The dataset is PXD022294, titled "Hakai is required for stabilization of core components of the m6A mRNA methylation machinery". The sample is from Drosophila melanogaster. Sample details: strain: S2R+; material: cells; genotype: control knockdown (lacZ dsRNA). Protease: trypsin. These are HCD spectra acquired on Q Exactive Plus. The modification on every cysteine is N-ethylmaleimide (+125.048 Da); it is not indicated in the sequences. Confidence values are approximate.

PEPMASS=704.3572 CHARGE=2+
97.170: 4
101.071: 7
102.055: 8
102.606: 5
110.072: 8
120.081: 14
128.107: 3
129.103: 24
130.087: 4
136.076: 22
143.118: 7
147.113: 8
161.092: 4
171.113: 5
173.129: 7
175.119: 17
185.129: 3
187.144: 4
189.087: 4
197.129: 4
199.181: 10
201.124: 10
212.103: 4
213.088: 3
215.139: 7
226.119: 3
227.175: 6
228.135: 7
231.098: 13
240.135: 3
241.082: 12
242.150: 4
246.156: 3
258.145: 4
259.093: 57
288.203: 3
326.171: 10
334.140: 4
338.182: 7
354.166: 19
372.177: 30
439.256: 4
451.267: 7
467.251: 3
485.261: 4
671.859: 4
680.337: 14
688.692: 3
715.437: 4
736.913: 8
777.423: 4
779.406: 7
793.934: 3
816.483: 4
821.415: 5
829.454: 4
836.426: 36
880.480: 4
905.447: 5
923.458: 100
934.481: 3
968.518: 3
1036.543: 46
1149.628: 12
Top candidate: EEIISGVNDIYR [0.99]
Modified residues: none
Elemental formula: C61H98N16O22
Mass error: -3.1 ppm
Matched intensity: 69%
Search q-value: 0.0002
Protein: Myosin heavy chain 95F (jar, Q01989)
Precursor neutral mass: 1406.700 Da
What each peak is:
97.170: 4 "?"
101.071: 7 "?"
102.055: 8 "a(1)"
102.606: 5 "?"
110.072: 8 "?"
120.081: 14 "?"
128.107: 3 "?"
129.103: 24 "?"
130.087: 4 "?"
136.076: 22 "immonium Y"
143.118: 7 "?"
147.113: 8 "?"
161.092: 4 "?"
171.113: 5 "?"
173.129: 7 "internal IS-CO"
175.119: 17 "y(1)"
185.129: 3 "?"
187.144: 4 "?"
189.087: 4 "?"
197.129: 4 "?"
199.181: 10 "internal II-CO"
201.124: 10 "internal IS"
212.103: 4 "?"
213.088: 3 "?"
215.139: 7 "?"
226.119: 3 "?"
227.175: 6 "internal II"
228.135: 7 "?"
231.098: 13 "a(2)"
240.135: 3 "internal ISG-H2O"
241.082: 12 "b(2)-H2O"
242.150: 4 "?"
246.156: 3 "?"
258.145: 4 "internal ISG"
259.093: 57 "b(2)"
288.203: 3 "?"
326.171: 10 "?"
334.140: 4 "?"
338.182: 7 "y(2)"
354.166: 19 "b(3)-H2O"
372.177: 30 "b(3)"
439.256: 4 "?"
451.267: 7 "y(3)"
467.251: 3 "b(4)-H2O"
485.261: 4 "b(4)"
671.859: 4 "?"
680.337: 14 "y(5)"
688.692: 3 "?"
715.437: 4 "?"
736.913: 8 "?"
777.423: 4 "?"
779.406: 7 "y(6)"
793.934: 3 "?"
816.483: 4 "?"
821.415: 5 "?"
829.454: 4 "?"
836.426: 36 "y(7)"
880.480: 4 "?"
905.447: 5 "y(8)-H2O"
923.458: 100 "y(8)"
934.481: 3 "?"
968.518: 3 "?"
1036.543: 46 "y(9)"
1149.628: 12 "y(10)"